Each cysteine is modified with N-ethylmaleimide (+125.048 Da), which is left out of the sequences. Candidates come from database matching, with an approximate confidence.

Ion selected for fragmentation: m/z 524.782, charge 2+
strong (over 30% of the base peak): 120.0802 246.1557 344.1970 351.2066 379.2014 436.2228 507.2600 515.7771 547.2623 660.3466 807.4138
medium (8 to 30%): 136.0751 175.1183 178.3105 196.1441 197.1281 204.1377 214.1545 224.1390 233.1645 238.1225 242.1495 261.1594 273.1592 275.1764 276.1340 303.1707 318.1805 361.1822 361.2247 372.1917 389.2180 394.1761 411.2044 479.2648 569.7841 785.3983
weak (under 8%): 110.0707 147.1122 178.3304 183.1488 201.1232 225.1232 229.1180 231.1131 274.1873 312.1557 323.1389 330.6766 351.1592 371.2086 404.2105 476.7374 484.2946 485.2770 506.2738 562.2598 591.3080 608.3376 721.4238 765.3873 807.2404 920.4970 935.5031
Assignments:
y1+ +R 175.1183
y2+ +A 246.1557
y3+ +D 361.1822
y4+ +W 547.2623
y5+ +L 660.3466
y5++ 330.6766
y6+ +F 807.4138
y6++ 404.2105
y7+ +L 920.4970
b2+ +QL 242.1495
b3+ +F 389.2180
b2-H2O+ 224.1390
b2-NH3+ 225.1232
b3-H2O+ 371.2086
b3-NH3+ 372.1917
b4-H2O+ 484.2946
b4-NH3+ 485.2770
b6-H2O+ 785.3983
a2+ 214.1545
a3+ 361.2247
p-H2O++ 515.7771
internal LF-CO 233.1645
internal LF 261.1594
imm. F 120.0802
Best candidate: QLFLWDAR 99%
PTMs: none; Calculated mass: 1047.5502 Da; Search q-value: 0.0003; Observed mass: 1047.549 Da; Residues whose order the peaks leave open: none

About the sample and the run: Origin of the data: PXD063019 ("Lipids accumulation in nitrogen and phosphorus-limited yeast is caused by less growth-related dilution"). The study's record names Yarrowia lipolytica and Rhodotorula toruloides. Sample conditions: strain: IFO0880; material: cells; method: label-free data-dependent acquisition, Orbitrap Fusion Lumos. Protease: trypsin. The technique used to fragment the peptides was HCD.